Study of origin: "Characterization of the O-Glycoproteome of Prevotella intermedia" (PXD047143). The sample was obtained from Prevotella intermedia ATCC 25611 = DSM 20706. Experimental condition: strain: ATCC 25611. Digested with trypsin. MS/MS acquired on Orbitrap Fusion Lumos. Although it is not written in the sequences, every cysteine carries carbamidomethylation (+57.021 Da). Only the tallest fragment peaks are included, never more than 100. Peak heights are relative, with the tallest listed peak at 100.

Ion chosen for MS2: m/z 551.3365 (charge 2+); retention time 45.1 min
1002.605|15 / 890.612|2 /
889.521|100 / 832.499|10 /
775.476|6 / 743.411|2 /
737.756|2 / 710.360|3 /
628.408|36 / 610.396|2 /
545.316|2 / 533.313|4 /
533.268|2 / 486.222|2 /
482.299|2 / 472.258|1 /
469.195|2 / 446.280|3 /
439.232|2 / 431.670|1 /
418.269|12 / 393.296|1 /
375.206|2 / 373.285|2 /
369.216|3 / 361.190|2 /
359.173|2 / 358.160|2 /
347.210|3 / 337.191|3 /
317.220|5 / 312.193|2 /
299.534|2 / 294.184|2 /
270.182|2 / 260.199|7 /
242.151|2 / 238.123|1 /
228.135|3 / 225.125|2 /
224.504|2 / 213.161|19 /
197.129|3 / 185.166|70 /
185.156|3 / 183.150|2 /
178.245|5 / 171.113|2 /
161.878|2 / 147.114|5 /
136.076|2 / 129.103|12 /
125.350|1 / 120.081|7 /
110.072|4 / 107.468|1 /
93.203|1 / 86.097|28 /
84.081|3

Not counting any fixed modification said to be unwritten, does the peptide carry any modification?
No modifications to list.

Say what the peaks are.
y1 = 147.114; y2 = 260.199; y3 = 317.220; y4 = 418.269; y6 = 628.408; y7 = 775.476; y8 = 832.499; y9 = 889.521; y10 = 1002.605; b2 = 213.161; b3 = 270.182; y1-H2O = 129.103; y6-H2O = 610.396; a2 = 185.166; int LG = 171.113; int LGG = 228.135; int PIT-H2O = 294.184; int PIT = 312.193; int GGFP = 359.173; int PITG = 369.216; int LGGF = 375.206; int PITGL = 482.299; imm. K-NH3 = 84.081; imm. L/I = 86.097; imm. F = 120.081

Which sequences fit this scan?
VLGGFPITGLK (almost certain)

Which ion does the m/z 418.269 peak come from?
m/z 418.269, ion y4, the last 4 residues (TGLK), charge 1+.

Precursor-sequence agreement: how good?
Calc. m/z 551.3370, error -0.8 ppm.

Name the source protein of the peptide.
Elongation factor G (fusA, A0A0S3UJJ2), residues 559 to 569.